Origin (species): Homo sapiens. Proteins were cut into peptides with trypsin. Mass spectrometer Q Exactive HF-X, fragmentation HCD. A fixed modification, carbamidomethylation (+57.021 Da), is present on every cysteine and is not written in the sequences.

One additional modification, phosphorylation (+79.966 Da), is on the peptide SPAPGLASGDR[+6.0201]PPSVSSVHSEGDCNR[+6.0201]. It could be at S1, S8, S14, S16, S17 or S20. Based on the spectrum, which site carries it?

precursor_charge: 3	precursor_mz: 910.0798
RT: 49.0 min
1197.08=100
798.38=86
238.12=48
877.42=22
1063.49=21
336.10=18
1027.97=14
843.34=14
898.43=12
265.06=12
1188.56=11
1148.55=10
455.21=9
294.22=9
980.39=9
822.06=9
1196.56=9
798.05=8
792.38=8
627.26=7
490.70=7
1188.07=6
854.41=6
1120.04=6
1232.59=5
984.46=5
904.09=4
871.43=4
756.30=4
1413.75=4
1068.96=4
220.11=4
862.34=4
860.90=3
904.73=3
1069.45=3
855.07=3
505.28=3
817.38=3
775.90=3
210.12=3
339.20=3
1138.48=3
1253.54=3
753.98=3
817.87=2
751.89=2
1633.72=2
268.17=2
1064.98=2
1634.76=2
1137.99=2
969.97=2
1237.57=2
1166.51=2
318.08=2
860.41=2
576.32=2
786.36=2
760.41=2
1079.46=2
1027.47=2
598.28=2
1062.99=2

Judged by b3 at 336.10, y20^2+ at 1063.49 and y23^2+ at 1197.08, the fit is to S1 and not to S8. Placement on S1 fits b3 at 336.10, y20^2+ at 1063.49 and y23^2+ at 1197.08; placement on S14 does not. b3 at 336.10, y20^2+ at 1063.49 and y23^2+ at 1197.08: consistent with S1, not with S16. The site of modification is S1; the peptide is S[+79.9663]PAPGLASGDR[+6.0201]PPSVSSVHSEGDCNR[+6.0201].

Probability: 99%
Annotation: {"238.12": "b3-H3PO4", "265.06": "b2", "268.17": "internal PGL", "318.08": "b3-H2O", "336.10": "b3", "339.20": "internal APGL", "455.21": "y3", "490.70": "y8^2+", "505.28": "b6-H3PO4", "576.32": "b7-H3PO4", "627.26": "y5", "756.30": "y6", "798.38": "y23^3+", "817.38": "y15^2+", "822.06": "y24^3+", "843.34": "y7", "854.41": "y25^3+", "877.42": "precursor-H3PO4^3+", "898.43": "y16^2+", "904.09": "precursor-H2O^3+", "980.39": "y8", "984.46": "y18^2+", "1027.97": "y19^2+", "1063.49": "y20^2+", "1079.46": "y9", "1120.04": "y21^2+", "1148.55": "y22^2+", "1166.51": "y10", "1188.07": "y23-H2O^2+", "1188.56": "y23-NH3^2+", "1197.08": "y23^2+", "1232.59": "y24^2+", "1253.54": "y11", "1633.72": "y15"}